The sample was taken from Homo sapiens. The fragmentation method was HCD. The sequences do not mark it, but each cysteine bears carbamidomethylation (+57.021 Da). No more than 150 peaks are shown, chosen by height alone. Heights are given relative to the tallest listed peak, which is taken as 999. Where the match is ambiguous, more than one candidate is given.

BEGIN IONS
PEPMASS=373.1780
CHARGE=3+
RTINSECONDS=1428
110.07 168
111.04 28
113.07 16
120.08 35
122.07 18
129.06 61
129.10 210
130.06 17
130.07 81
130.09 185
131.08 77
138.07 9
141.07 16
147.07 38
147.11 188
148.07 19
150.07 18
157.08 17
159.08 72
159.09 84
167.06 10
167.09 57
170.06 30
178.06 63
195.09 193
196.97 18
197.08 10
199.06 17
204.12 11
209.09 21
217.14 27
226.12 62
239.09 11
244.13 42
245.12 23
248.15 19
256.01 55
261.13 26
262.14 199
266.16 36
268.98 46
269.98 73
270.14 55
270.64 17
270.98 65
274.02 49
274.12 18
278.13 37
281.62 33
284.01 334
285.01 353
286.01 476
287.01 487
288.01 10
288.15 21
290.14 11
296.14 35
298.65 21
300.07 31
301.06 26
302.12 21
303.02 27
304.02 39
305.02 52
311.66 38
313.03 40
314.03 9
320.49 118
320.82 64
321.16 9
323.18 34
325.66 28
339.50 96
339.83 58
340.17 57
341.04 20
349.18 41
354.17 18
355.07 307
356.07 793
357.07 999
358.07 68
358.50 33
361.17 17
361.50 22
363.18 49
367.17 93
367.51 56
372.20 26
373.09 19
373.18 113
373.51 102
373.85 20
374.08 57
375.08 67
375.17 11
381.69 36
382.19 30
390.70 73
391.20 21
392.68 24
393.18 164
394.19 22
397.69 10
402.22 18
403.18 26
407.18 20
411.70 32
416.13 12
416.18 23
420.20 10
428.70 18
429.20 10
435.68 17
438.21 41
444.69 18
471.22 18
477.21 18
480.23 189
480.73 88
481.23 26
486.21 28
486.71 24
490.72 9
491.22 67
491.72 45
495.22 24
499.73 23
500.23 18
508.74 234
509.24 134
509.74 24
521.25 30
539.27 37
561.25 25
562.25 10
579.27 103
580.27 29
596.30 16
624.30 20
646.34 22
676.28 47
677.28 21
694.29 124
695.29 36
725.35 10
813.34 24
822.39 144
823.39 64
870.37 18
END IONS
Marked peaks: y1 at 147.11, y2 at 262.14, y3 at 393.18, y4 at 579.27, y4^2 at 290.14, y5 at 694.29, y6 at 822.39, y6^2 at 411.70, y7^2 at 480.23, y7^3 at 320.49, y8^2 at 508.74, y8^3 at 339.50, b2 at 159.08, b3 at 296.14, b5 at 539.27, b6 at 725.35, b6^2 at 363.18, b7^2 at 428.70, b8^2 at 486.21, y1-H2O at 129.10, y1-NH3 at 130.09, y2-H2O at 244.13, y2-NH3 at 245.12, y3-H2O at 375.17, y4-H2O at 561.25, y4-NH3^2 at 281.62, y5-H2O at 676.28, y6-NH3^2 at 403.18, y7-H2O^2 at 471.22, y8-H2O^2 at 499.73, b2-H2O at 141.07, b3-H2O at 278.13, b5-H2O at 521.25, b5-H2O^2 at 261.13, b6-H2O^2 at 354.17, b8-H2O^2 at 477.21, a2 at 131.08, prec-H2O^3 at 367.17, prec^3 at 373.18, int GHK at 323.18, int GHKD at 438.21, imm(H) at 110.07, imm(W) at 159.09, y7^3 13C at 320.82, y7^3 13C2 at 321.16, y8^3 13C at 339.83, prec-H2O^3 13C at 367.51, prec^3 13C at 373.51, prec^3 13C2 at 373.85, y3 13C at 394.19, b7^2 13C at 429.20, y7^2 13C at 480.73, y7^2 13C2 at 481.23, b8^2 13C at 486.71, y8-H2O^2 13C at 500.23, y8^2 13C at 509.24, y8^2 13C2 at 509.74, y4 13C at 580.27, y5-H2O 13C at 677.28, y6 13C at 823.39
Peptide call: TGHKDWMDK 99%
PTMs: none | Elemental formula: C48H72N14O15S | Precursor mass error: +8.9 ppm | Explained intensity: 38% | Cleavages seen: 8 of 8 | Residues whose order the peaks leave open: none